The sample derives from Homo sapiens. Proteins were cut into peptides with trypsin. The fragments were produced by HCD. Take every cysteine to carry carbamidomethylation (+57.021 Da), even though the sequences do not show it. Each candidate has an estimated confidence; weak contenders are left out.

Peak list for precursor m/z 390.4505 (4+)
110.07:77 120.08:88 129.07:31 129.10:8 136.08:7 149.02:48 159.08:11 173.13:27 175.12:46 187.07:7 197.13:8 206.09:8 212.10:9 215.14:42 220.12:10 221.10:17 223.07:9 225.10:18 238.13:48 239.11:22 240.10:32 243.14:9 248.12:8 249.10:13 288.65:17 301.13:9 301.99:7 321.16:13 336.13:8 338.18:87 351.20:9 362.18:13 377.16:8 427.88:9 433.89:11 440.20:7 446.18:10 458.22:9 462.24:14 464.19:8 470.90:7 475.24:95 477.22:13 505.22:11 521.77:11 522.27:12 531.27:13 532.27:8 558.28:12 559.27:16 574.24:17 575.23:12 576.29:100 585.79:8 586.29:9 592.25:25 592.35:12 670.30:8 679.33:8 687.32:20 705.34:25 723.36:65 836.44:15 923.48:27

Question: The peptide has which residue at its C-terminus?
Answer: Arginine (R)

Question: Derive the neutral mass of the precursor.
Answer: In daltons, 1557.773, from (m/z − 1.00728) × 4.

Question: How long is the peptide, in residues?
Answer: 12 residues in total.

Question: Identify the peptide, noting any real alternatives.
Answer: LEQQHSLFTHYR [confident, 99%]

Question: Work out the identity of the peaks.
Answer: imm. H = 110.07, imm. F = 120.08, imm. Y = 136.08, y1 = 175.12, a2 = 215.14, int. TH-18 = 221.10, int. HS = 225.10, y3^2 = 238.13, int. TH = 239.11, b2 = 243.14, y4^2 = 288.65, int. HY = 301.13, y2-17 = 321.16, y2 = 338.18, y5^2 = 362.18, y3-17 = 458.22, y7^2 = 462.24, y3 = 475.24, y8-18^2 = 521.77, y8-18^2 13C = 522.27, y4-18 = 558.28, y4-17 = 559.27, y4 = 576.29, y9-18^2 = 585.79, y9-17^2 = 586.29, b6-18 = 705.34, y5 = 723.36, y6 = 836.44, y7 = 923.48